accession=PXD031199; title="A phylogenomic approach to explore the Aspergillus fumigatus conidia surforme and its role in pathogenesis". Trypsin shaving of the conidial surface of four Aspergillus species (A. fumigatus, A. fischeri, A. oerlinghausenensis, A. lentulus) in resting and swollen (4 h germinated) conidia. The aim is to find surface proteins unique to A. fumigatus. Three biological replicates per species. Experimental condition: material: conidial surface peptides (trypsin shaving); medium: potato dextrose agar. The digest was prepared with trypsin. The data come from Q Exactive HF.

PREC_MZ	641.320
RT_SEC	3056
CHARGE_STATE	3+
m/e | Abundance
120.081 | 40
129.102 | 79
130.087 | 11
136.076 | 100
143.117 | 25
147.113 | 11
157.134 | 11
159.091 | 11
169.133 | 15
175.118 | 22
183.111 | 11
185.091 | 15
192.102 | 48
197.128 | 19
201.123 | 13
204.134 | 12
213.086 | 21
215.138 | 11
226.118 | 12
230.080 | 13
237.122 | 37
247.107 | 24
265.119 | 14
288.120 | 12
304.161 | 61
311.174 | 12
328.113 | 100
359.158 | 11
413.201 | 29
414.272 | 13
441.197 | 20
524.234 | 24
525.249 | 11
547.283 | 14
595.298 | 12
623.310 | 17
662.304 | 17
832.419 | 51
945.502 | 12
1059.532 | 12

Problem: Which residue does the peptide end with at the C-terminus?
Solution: Arginine, R.

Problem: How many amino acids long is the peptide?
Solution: Residues: 17.

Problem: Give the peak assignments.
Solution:
175.118: y1 +R
304.161: y2 +E
547.283: y4 +KD
662.304: y5 +D
832.419: y7 +GI
945.502: y8 +I
1059.532: y9 +N
265.119: b2 +YT
247.107: b2-H2O
237.122: a2
288.120: int. TEG
359.158: int. DKD
136.076: immonium Y

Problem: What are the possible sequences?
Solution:
- YTEGLGLENIGIDKDER 99%

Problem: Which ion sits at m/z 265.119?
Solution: At m/z 265.119 the ion is b2, which denotes the first 2 residues (YT), charge 1+.